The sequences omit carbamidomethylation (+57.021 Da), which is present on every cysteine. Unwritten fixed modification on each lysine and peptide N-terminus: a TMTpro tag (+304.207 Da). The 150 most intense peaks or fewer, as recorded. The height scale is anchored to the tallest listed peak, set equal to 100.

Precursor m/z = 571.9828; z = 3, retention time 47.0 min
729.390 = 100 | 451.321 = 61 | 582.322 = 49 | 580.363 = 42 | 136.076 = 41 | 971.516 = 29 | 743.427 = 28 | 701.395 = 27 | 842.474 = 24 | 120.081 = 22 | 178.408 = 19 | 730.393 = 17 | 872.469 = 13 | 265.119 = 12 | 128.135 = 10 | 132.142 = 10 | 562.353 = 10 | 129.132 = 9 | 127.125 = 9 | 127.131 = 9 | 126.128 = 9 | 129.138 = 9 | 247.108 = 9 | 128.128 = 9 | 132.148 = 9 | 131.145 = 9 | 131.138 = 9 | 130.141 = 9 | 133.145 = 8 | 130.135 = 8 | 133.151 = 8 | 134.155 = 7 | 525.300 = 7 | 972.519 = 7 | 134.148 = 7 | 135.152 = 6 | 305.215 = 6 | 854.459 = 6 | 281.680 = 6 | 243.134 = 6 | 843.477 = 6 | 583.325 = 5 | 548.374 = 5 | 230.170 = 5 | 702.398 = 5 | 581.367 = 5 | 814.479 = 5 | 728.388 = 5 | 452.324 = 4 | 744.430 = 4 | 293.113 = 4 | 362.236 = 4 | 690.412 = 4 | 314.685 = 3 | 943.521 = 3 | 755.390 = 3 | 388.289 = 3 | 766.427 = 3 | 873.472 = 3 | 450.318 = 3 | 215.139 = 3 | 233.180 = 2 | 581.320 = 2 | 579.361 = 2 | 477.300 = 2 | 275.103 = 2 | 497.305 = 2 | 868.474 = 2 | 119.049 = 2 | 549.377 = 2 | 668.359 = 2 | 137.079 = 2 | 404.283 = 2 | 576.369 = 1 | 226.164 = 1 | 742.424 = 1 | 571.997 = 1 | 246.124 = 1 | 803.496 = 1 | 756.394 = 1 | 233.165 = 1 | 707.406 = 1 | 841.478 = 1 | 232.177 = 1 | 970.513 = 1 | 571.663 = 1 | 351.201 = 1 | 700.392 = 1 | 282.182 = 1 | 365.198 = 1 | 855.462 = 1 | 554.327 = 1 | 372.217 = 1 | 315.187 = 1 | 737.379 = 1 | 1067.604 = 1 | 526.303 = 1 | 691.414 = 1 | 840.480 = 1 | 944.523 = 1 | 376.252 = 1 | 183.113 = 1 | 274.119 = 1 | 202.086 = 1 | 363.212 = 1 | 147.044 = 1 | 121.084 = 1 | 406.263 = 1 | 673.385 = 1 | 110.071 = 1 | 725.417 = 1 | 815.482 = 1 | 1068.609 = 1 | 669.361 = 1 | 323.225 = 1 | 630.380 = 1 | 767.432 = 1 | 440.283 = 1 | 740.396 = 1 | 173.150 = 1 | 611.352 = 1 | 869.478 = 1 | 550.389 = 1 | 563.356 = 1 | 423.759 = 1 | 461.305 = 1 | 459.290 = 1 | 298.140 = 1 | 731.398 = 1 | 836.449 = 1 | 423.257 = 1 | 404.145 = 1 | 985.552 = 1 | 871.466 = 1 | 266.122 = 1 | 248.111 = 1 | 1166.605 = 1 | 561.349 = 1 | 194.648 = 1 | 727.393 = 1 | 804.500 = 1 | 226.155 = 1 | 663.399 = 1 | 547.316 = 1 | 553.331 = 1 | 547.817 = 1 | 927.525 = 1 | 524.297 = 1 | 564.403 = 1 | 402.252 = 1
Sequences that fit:
- GYGFIEYEK 0.99
PTMs: only the fixed ones | Species: Homo sapiens | Observed mass: 1712.927 Da | Order not fixed by the main ion series: none
Peak identities: b4 = 729.390, y1 = 451.321, b3 = 582.322, y2 = 580.363, imm Y = 136.076, b6 = 971.516, y3 = 743.427, a4 = 701.395, b5 = 842.474, imm F = 120.081, b4 13C = 730.393, y4 = 872.469, int EY-CO = 265.119, reporter = 128.135, reporter = 132.142, y2-H2O = 562.353, reporter = 129.132, reporter = 127.125, reporter = 127.131, reporter = 126.128, reporter = 129.138, reporter = 128.128, reporter = 132.148, reporter = 131.145, reporter = 131.138, reporter = 130.141, reporter = 133.145, reporter = 130.135, reporter = 133.151, reporter = 134.155, b2 = 525.300, b6 13C = 972.519, reporter = 134.148, reporter = 135.152, intact tag = 305.215, y4-H2O = 854.459, y2-H2O^2 = 281.680, int IE = 243.134, b5 13C = 843.477, b3 13C = 583.325, a4 13C = 702.398, y2 13C = 581.367, a5 = 814.479, y1 13C = 452.324, y3 13C = 744.430, int EY = 293.113, b1 = 362.236, a6 = 943.521, y4 13C = 873.472, int IE-CO = 215.139, int EY-H2O = 275.103, a2 = 497.305, imm Y 13C = 137.079, y1^2 = 226.164, y2-H2O^2 13C = 282.182, y4-H2O 13C = 855.462, a3 = 554.327, y3^2 = 372.217, b2 13C = 526.303, a6 13C = 944.523, y3-H2O^2 = 363.212, imm F 13C = 121.084, y3-H2O = 725.417, a5 13C = 815.482, y2-H2O 13C = 563.356, b4 13C2 = 731.398, y5 = 985.552, int EY-CO 13C = 266.122

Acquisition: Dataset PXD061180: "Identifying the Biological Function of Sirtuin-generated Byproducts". In terms of species, the sample is from Homo sapiens. Recorded for this sample: strain: HCT116; material: cell lysate; extract: soluble fraction after 48-58 °C heat gradient; multiplexed treatments: water control, O-acetyl-ADP-ribose, ADP-ribose, nicotinamide, NAD, AMP (1 mM each). Digested with trypsin. Instrument used: Orbitrap Fusion Lumos. Fragmentation used: HCD.